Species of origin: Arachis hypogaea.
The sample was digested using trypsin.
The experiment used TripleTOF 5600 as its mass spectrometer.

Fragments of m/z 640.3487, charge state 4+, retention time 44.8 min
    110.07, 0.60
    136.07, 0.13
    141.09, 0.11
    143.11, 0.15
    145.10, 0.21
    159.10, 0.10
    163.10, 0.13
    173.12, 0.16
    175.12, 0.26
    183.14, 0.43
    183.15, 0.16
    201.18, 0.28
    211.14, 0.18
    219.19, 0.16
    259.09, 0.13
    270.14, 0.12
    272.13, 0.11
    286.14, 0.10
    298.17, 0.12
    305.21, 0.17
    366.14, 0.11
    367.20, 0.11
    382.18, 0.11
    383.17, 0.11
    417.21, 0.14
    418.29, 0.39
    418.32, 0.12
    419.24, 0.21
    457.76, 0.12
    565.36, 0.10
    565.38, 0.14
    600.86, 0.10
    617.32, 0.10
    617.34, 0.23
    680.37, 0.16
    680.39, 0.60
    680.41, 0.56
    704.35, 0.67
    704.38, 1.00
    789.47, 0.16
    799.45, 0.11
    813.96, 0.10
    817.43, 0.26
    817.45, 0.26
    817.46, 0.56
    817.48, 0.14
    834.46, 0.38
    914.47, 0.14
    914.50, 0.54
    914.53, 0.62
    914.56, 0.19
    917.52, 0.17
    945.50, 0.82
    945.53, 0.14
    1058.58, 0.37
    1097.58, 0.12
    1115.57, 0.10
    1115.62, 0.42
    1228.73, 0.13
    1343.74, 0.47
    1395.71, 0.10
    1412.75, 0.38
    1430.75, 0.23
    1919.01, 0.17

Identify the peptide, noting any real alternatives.
[+304.2054]-LFDHQLGLDSLTPISSIQNR, probability 99%

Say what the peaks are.
175.12,y1 +R
417.21,y3 +QN
617.34,y5 +SI
704.38,y6 +S
914.50,y8 +PI
457.76,y8 2+
418.29,b1 +[+304.2054]-L
565.36,b2 +F
680.39,b3 +D
817.45,b4 +H
945.50,b5 +Q
1058.58,b6 +L
1115.62,b7 +G
1343.74,b9 +LD
1430.75,b10 +S
799.45,b4-H2O
1412.75,b10-H2O
813.96,b12-H2O 2+
286.14,internal GLD
298.17,internal PIS
305.21,intact tag

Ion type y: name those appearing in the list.
y1, y3, y5, y6 and y8.

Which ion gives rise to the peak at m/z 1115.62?
What appears at m/z 1115.62 is b7, namely the first 7 residues (LFDHQLG), charge 1+.

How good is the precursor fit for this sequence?
Taking 640.3525 as the calculated m/z, the error equals -5.9 ppm.